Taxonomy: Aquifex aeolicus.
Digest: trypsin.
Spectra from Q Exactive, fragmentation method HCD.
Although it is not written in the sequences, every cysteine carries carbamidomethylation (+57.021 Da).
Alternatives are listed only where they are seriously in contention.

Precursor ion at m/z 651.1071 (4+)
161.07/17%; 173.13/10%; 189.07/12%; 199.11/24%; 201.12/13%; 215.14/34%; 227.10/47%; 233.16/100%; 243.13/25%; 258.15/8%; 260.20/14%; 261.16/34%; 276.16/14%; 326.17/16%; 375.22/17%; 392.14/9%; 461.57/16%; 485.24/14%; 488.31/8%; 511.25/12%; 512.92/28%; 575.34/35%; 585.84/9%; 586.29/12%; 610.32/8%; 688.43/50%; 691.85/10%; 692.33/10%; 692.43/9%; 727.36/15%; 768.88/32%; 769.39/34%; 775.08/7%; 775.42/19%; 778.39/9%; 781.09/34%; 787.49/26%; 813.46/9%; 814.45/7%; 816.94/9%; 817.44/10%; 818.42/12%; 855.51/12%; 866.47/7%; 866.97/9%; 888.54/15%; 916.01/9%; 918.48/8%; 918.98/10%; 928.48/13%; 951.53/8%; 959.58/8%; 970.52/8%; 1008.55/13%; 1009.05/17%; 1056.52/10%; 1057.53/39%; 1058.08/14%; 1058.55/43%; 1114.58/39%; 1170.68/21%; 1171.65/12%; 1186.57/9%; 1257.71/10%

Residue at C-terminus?
Lysine (K)

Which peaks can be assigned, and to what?
276.16 y2 +EK, 375.22 y3 +V, 488.31 y4 +I, 575.34 y5 +S, 688.43 y6 +I, 787.49 y7 +V, 888.54 y8 +T, 959.58 y9 +A, 1170.68 y11 +PN, 585.84 y11²⁺, 1257.71 y12 +S, 816.94 y15²⁺ +HTH, 866.47 y16²⁺ +V, 916.01 y17²⁺ +V, 951.53 y18²⁺ +A, 1008.55 y19²⁺ +N, 1058.08 y20²⁺ +V, 781.09 y22³⁺ +PE, 261.16 b2 +LF, 258.15 y2-H2O, 233.16 a2, 326.17 int. PEV, 511.25 int. PEVNA, 610.32 int. PEVNAV, 817.44 y15²⁺ iso1, 866.97 y16²⁺ iso1, 1009.05 y19²⁺ iso1

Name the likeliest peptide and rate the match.
LFPEVNAVVHTHSPNATVISIVEK [0.99]

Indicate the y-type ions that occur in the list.
y2, y3, y4, y5, y6, y7, y8, y9, y11, y12, y15, y16, y17, y18, y19, y20 and y22.

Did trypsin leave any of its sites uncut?
None present.